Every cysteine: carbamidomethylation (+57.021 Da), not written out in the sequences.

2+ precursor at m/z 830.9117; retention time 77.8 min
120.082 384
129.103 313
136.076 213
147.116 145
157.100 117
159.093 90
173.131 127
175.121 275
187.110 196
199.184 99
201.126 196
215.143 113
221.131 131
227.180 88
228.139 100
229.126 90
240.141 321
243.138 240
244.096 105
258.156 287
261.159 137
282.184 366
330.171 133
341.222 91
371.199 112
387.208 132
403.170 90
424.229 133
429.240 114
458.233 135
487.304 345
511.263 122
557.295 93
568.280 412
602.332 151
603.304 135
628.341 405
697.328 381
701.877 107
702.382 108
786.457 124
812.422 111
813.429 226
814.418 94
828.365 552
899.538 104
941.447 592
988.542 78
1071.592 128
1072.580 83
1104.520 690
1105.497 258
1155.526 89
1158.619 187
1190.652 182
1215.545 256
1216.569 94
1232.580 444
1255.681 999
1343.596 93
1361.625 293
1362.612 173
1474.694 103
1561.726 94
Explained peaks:
| m/z | ion |
|---|---|
| 147.116 | y1 |
| 261.159 | y2 |
| 424.229 | y3 |
| 511.263 | y4 |
| 568.280 | y5 |
| 697.328 | y6 |
| 828.365 | y7 |
| 941.447 | y8 |
| 1104.520 | y9 |
| 1232.580 | y10 |
| 1361.625 | y11 |
| 1474.694 | y12 |
| 1561.726 | y13 |
| 187.110 | b2 |
| 429.240 | b4 |
| 557.295 | b5 |
| 129.103 | y1-H2O |
| 1215.545 | y10-NH3 |
| 1343.596 | y11-H2O |
| 282.184 | b3-H2O |
| 330.171 | internal-SLE |
| 371.199 | internal-LEQ |
| 458.233 | internal-SLEQ |
| 136.076 | immonium Y |
Match: VSLEQYLMEGSYNK
Match confidence: high
Lower-ranked matches: nothing close
PTMs: none | Formula: C73H113N17O25S | Monoisotopic mass: 1659.7814 Da | Error: +16.5 ppm | Share of listed intensity explained: 46% | Bond coverage: 13 of 13 | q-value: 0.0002

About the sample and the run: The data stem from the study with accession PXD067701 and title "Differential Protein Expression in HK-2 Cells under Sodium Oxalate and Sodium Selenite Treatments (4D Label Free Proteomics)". Taxonomy: Homo sapiens. Experimental condition: strain: HK-2; material: cells. The digestion used trypsin. Spectra were acquired by HCD fragmentation; the instrument was Q Exactive.